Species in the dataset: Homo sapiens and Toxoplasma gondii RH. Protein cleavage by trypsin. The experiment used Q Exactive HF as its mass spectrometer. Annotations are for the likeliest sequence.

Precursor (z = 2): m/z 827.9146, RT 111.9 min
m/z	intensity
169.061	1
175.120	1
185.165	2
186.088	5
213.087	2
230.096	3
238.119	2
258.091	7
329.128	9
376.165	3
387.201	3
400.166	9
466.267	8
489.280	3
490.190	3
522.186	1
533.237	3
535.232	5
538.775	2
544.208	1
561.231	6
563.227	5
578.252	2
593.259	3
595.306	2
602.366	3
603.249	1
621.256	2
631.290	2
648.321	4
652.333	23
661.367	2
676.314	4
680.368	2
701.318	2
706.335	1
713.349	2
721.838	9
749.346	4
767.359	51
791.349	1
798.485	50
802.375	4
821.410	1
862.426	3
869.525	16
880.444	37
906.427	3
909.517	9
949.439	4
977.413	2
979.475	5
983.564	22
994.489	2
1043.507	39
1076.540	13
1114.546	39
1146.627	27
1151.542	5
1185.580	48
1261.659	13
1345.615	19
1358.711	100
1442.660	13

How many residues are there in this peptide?
Residues: 15.

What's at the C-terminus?
K, lysine.

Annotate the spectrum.
466.267 y4; 595.306 y5; 652.333 y6; 767.359 y7; 880.444 y8; 1043.507 y9; 1114.546 y10; 1185.580 y11; 1345.615 y12; 1442.660 y13; 721.838 y13²⁺; 749.346 y7-H2O; 862.426 y8-H2O; 185.165 a2; 230.096 internal PC[Carbamidomethyl]-CO; 258.091 internal PC[Carbamidomethyl]; 329.128 internal PC[Carbamidomethyl]A; 400.166 internal PC[Carbamidomethyl]AA; 563.227 internal PC[Carbamidomethyl]AAY; 676.314 internal PC[Carbamidomethyl]AAYL

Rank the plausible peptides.
VLPC[Carbamidomethyl]AAYLN[Deamidated]GEYGVK
Confidence: 0.99

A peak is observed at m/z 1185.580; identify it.
Ion: y11. m/z: 1185.580. Corresponds to the last 11 residues (AAYLNGEYGVK), charge 1+.

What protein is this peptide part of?
L-lactate dehydrogenase (TGVEG_318430, V4Z6Z1, Toxoplasma gondii), residues 448 to 462; the same sequence is also encoded elsewhere (other genes: 1).